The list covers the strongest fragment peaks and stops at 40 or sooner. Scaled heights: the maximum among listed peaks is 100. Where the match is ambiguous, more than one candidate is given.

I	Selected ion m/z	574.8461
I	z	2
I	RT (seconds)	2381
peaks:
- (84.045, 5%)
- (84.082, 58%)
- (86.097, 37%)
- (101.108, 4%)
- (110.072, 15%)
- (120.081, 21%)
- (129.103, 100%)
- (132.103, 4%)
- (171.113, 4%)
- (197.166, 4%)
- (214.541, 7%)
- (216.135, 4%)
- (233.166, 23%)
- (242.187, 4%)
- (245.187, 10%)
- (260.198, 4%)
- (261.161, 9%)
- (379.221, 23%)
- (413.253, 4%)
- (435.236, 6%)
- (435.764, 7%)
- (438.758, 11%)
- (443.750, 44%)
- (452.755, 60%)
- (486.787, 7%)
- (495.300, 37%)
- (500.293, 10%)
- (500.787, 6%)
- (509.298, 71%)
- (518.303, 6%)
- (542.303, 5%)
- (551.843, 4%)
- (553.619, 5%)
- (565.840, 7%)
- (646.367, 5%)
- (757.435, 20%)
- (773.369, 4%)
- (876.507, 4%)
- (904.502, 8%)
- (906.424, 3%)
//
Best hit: REKQSKFIL, 0.98
Chemical formula: C52H89N15O14; Calculated mass: 1147.6713 Da; Precursor mass error: +5.5 ppm; Backbone bonds with an ion: 4 of 8; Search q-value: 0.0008; Species: Homo sapiens; Order not fixed by the main ion series: R1-Q4, S5-K6
Marked peaks:
imm. E-H2O 84.045
imm. K-NH3 84.082
imm. L/I 86.097
imm. K 101.108
imm. F 120.081
y1 132.103
int SK 216.135
int FI-CO 233.166
y2 245.187
int FI 261.161
b6++ 379.221
b7-H2O++ 443.750
b7++ 452.755
b8-H2O++ 500.293
b8-NH3++ 500.787
b8++ 509.298
b4 542.303
parent-H2O++ 565.840
b6 757.435
a7 876.507
b7 904.502

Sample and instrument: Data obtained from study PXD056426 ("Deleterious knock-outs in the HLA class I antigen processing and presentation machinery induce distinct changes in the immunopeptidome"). organism=Homo sapiens. Experimental condition: strain: HAP1; material: cultured cells; extract: HLA class I immunopeptides (W6/32 immunoprecipitation). Protease treatment was omitted before the peptides were measured. How were the spectra acquired? On Q Exactive HF, using HCD.